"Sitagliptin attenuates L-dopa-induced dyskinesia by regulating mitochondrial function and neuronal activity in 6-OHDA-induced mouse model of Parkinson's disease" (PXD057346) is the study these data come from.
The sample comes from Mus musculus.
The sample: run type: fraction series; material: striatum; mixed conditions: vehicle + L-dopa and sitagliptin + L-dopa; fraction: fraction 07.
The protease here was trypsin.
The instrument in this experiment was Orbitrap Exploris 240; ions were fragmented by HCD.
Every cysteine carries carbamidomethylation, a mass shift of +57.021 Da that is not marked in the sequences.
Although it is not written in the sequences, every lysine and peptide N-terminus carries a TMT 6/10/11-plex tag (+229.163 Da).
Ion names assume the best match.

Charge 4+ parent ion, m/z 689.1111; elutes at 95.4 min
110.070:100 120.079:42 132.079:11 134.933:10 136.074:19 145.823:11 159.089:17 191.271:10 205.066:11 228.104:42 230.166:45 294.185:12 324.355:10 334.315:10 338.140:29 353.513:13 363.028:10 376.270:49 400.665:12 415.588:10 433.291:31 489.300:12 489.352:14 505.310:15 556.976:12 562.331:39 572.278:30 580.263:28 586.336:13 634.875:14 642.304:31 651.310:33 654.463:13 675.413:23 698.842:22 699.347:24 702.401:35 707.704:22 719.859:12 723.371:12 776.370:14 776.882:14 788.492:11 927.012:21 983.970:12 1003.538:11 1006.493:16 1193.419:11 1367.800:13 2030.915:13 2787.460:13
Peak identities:
  376.270 y1
  433.291 y2
  562.331 y3
  675.413 y4
  788.492 y5
  723.371 y16(3+)
  586.336 b3
  1006.493 b6
  572.278 b7(2+)
  651.310 b9(2+)
  642.304 b9-18(2+)
  698.842 b10-18(2+)
  338.140 int(EHA)
  110.070 H immonium
  136.074 Y immonium
  159.089 W immonium
  230.166 cleaved tag
  699.347 b10-18(2+)+i
Matches:
1. LNEQYEHASIHLWDLLEGK 0.99
Modifications: only the fixed ones | Chemical formula: C120[13C]8H195N29[15N]2O36 | Monoisotopic mass: 2752.4590 Da | Precursor mass error: -15.9 ppm | Intensity explained: 52% | Bonds covered: 9 of 18 | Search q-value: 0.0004 | Protein: Caprin-1 (Caprin1, Q60865) | Position in protein: 201-219 | Species: Mus musculus | Precursor neutral mass: 2752.415 Da | Residues the ladder does not order: L1-E3, Q4-E6, A8-S9, I10-D14